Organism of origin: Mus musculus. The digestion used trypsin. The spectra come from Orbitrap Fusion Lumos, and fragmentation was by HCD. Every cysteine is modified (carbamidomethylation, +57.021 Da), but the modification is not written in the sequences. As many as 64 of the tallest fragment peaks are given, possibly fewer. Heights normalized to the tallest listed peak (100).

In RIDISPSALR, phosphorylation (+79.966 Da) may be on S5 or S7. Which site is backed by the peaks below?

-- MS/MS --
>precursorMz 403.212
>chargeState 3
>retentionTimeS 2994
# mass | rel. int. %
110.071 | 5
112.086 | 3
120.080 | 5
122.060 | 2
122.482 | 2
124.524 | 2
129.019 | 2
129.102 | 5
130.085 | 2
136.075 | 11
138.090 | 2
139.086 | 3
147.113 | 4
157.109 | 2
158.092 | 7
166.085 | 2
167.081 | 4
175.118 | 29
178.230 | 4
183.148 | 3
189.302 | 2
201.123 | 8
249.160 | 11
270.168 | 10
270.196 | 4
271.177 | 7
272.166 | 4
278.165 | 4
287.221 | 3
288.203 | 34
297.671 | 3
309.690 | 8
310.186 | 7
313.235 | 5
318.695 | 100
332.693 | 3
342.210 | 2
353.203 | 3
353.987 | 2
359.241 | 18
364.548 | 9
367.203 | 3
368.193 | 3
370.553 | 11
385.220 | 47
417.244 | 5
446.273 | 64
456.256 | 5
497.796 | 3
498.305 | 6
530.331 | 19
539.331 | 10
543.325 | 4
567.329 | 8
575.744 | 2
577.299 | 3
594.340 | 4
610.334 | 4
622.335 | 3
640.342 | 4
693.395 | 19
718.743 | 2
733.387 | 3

Answer: S5 (RIDIS(ph)PSALR). Fits S5, not S7: y5(2+) at 272.166, y4 at 446.273 and y5 at 543.325.

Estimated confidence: 0.99
Labelled peaks: 112.086 [R-17 immonium], 157.109 [y1-18], 158.092 [y1-17], 175.118 [y1], 270.196 [b2], 271.177 [y2-17], 272.166 [y5(2+)], 288.203 [y2], 332.693 [b6-98(2+)], 342.210 [y3-17], 359.241 [y3], 368.193 [b3-17], 370.553 [precursor-98(3+)], 385.220 [b3], 446.273 [y4], 498.305 [b4], 543.325 [y5], 567.329 [b5-98]